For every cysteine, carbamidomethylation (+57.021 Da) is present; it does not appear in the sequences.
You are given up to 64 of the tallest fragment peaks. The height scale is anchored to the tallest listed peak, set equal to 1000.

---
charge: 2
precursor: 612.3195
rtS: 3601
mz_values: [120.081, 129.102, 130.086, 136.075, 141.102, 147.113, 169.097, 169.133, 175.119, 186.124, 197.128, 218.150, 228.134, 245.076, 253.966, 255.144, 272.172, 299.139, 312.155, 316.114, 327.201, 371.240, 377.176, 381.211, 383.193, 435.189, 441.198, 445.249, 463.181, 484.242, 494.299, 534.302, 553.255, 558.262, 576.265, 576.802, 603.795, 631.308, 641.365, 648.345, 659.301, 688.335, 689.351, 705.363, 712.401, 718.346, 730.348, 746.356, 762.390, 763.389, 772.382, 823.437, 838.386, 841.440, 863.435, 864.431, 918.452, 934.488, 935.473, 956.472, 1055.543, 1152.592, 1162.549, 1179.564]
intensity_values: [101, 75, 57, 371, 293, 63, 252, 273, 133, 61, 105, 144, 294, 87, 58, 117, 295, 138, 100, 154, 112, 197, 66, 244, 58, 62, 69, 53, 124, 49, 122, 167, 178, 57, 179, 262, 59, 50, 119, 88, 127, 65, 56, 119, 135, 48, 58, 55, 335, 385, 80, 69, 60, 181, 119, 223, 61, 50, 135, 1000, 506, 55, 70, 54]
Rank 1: APVDEAFLYAK (confident)
Modifications: none
Formula: C58H86N12O17
Monoisotopic mass: 1222.6234 Da
Share of listed intensity explained: 55%
Protein: Xaa-Pro aminopeptidase 3 (Xpnpep3, B5DEQ3)
Neutral mass: 1222.624 Da
Peak identities: imm. F = 120.081, y1-H2O+ = 129.102, y1-NH3+ = 130.086, imm. Y = 136.075, a2+ = 141.102, y1+ = 147.113, b2+ = 169.097, internal-PV-CO = 169.133, internal-PV = 197.128, y2+ = 218.150, internal-DE = 245.076, internal-PVD = 312.155, internal-DEA = 316.114, y3+ = 381.211, b4+ = 383.193, internal-PVDE = 441.198, internal-DEAF = 463.181, y4+ = 494.299, y10++ = 576.802, y5+ = 641.365, internal-PVDEAF = 659.301, y6+ = 712.401, b7+ = 730.348, y7-H2O+ = 823.437, y7+ = 841.440, y8+ = 956.472, y9+ = 1055.543, y10+ = 1152.592

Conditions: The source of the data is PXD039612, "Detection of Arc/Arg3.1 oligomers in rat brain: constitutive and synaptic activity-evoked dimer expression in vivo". The analysed material came from Rattus norvegicus. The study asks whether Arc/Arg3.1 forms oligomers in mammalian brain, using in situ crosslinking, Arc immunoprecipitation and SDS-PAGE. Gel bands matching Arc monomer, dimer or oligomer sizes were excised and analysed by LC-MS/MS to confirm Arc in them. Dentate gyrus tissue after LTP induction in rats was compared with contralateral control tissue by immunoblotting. Protein cleavage by trypsin. The peptide ions were fragmented by HCD; the mass spectrometer was Orbitrap Exploris 480.